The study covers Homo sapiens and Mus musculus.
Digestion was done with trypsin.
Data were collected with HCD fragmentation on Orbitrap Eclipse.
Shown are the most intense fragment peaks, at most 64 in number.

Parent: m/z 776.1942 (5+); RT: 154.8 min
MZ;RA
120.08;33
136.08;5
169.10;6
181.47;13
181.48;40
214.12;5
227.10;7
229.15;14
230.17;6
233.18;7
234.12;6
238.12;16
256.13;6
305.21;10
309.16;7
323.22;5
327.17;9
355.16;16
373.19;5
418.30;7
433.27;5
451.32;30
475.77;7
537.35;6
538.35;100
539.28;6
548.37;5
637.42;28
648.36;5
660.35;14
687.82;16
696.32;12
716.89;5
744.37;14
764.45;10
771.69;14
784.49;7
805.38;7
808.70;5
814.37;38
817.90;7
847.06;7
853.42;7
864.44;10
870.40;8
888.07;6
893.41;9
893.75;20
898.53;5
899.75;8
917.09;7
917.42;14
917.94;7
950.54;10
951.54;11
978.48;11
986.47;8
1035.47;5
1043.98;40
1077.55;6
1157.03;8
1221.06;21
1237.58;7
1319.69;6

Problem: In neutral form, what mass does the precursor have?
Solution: 3875.935 Da. Working: subtract the proton mass 1.00728 from the m/z, then multiply by 5.

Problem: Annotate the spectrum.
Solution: F immonium = 120.08 | internal PA = 169.10 | internal NV = 214.12 | internal PE = 227.10 | internal PAS-18 = 238.12 | internal PAS = 256.13 | intact tag = 305.21 | internal PASA = 327.17 | internal PEQ = 355.16 | b1 = 433.27 | y1 = 451.32 | y2 = 538.35 | y3 = 637.42 | b4 = 648.36 | b10^2 = 687.82 | b16^3 = 696.32 | b11^2 = 744.37 | b18^3 = 771.69 | y4 = 784.49 | b19^3 = 814.37 | b12^2 = 817.90 | b13^2 = 853.42 | b6 = 864.44 | b21^3 = 870.40 | y5 = 898.53 | b14^2 = 917.94 | b7 = 978.48 | b15^2 = 986.47 | b16-17^2 = 1035.47 | b16^2 = 1043.98 | b8 = 1077.55 | b18^2 = 1157.03 | b19^2 = 1221.06 | b9 = 1237.58

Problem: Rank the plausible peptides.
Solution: (+304.21)-QGSATDNVC(+57.02)HLFAEHDPEQPASAIVNFVSK(+304.21)
Confidence: 0.99